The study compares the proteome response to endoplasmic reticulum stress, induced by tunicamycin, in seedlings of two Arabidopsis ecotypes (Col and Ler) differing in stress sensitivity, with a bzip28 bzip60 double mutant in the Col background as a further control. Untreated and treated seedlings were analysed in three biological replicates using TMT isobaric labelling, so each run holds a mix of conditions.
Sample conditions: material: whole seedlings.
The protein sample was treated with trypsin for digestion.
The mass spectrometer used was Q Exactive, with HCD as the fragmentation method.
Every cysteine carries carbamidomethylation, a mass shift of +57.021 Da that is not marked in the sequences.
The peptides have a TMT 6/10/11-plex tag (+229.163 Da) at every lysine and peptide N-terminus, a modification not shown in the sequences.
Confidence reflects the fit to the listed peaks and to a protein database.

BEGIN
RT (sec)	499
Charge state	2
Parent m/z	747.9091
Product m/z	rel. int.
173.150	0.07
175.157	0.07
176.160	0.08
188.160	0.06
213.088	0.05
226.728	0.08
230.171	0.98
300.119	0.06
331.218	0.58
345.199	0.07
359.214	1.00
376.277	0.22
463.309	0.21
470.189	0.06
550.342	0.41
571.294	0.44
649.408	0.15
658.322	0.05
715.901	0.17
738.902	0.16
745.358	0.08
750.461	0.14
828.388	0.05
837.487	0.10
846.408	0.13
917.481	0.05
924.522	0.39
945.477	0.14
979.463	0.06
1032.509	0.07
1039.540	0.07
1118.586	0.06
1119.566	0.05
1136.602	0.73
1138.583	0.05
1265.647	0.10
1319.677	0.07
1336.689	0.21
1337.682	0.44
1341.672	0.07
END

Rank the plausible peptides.
EPDSSTVSSK
Confidence: 90%

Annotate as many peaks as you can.
mz,ion
359.214,b1
230.171,tag ion
1136.602,y9
331.218,a1
571.294,b3
550.342,y3
924.522,y7
376.277,y1
463.309,y2
738.902,precursor-H2O++
649.408,y4
945.477,b7
750.461,y5
846.408,b6
837.487,y6
745.358,b5
1032.509,b8
1039.540,y8
300.119,internal-PDS
1118.586,y9-H2O
213.088,internal-PD
917.481,a7
658.322,b4
828.388,b6-H2O

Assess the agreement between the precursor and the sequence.
The calculated m/z comes out at 747.9062, for an error of +3.8 ppm.

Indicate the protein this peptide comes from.
Light-harvesting complex-like protein 3 isotype 2, chloroplastic (LIL3.2, Q6NKS4), residues 248 to 257 (not unique: other genes encoding it, 1).

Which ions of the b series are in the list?
b1, b3, b4, b5, b6, b7 and b8.